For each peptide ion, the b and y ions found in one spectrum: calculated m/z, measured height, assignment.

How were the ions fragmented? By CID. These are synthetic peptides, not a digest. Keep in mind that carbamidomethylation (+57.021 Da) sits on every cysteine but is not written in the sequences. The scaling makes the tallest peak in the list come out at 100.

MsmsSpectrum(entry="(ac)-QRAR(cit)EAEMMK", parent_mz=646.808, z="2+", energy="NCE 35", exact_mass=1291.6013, peaks=[(278.153, 27, "y2"), (327.178, 10, "b2"), (369.662, 1, "y6²⁺"), (378.193, 1, "b6²⁺"), (398.215, 3, "b3"), (409.194, 60, "y3"), (442.715, 16, "b7²⁺"), (508.235, 4, "b8²⁺"), (538.236, 25, "y4"), (555.300, 9, "b4"), (561.773, 34, "y9²⁺"), (573.755, 2, "b9²⁺"), (609.273, 60, "y5"), (684.342, 39, "b5"), (738.316, 78, "y6"), (755.379, 16, "b6"), (884.422, 100, "b7"), (966.438, 11, "y8"), (1015.463, 85, "b8"), (1122.539, 2, "y9"), (1146.503, 76, "b9")])

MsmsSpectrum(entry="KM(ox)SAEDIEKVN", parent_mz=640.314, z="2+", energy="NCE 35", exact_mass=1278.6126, peaks=[(232.129, 2, "y2"), (276.138, 2, "b2"), (360.224, 7, "y3"), (434.207, 1, "b4"), (489.267, 5, "y4"), (502.748, 2, "y9²⁺"), (524.753, 11, "b9²⁺"), (563.249, 6, "b5"), (574.287, 100, "b10²⁺"), (576.266, 6, "y10²⁺"), (602.351, 13, "y5"), (678.276, 15, "b6"), (717.378, 5, "y6"), (791.360, 15, "b7"), (846.420, 4, "y7"), (917.457, 2, "y8"), (920.403, 38, "b8"), (1004.490, 10, "y9"), (1048.498, 17, "b9"), (1147.566, 2, "b10"), (1151.525, 13, "y10")])

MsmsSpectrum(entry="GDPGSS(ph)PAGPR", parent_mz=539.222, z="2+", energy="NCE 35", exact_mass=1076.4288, peaks=[(329.193, 1, "y3"), (404.671, 4, "y8²⁺"), (414.162, 1, "b5"), (453.197, 100, "y9²⁺"), (497.283, 3, "y5"), (664.281, 2, "y6"), (808.335, 2, "y8")])

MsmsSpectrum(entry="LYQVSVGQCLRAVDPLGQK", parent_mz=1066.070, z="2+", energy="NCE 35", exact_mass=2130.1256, peaks=[(332.193, 5, "y3"), (405.213, 3, "b3"), (445.277, 3, "y4"), (504.282, 1, "b4"), (542.330, 94, "y5"), (591.314, 1, "b5"), (657.357, 7, "y6"), (690.382, 1, "b6"), (692.872, 2, "y12²⁺"), (721.383, 2, "y13²⁺"), (737.895, 1, "b13²⁺"), (756.425, 3, "y7"), (814.433, 3, "y15²⁺"), (827.462, 4, "y8"), (843.935, 2, "b15²⁺"), (863.967, 2, "y16²⁺"), (875.462, 2, "b8"), (900.477, 7, "b16²⁺"), (927.996, 2, "y17²⁺"), (928.988, 6, "b17²⁺"), (983.563, 5, "y9"), (993.017, 6, "b18²⁺"), (1009.528, 1, "y18²⁺"), (1035.493, 18, "b9"), (1096.647, 3, "y10"), (1256.678, 5, "y11"), (1304.678, 4, "b11"), (1375.715, 2, "b12"), (1384.737, 2, "y12"), (1441.758, 12, "y13"), (1474.783, 16, "b13"), (1540.826, 2, "y14"), (1589.810, 100, "b14"), (1627.858, 4, "y15"), (1686.863, 1, "b15"), (1726.927, 1, "y16"), (1799.947, 3, "b16"), (1856.969, 1, "b17")])

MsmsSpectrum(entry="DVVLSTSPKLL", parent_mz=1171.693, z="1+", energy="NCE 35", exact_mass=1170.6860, peaks=[(373.281, 4, "y3"), (427.255, 6, "b4"), (470.334, 43, "y4"), (514.287, 11, "b5"), (557.366, 7, "y5"), (615.335, 1, "b6"), (658.413, 8, "y6"), (702.367, 8, "b7"), (745.445, 15, "y7"), (858.529, 20, "y8"), (957.598, 11, "y9"), (1040.599, 100, "b10"), (1056.666, 15, "y10")])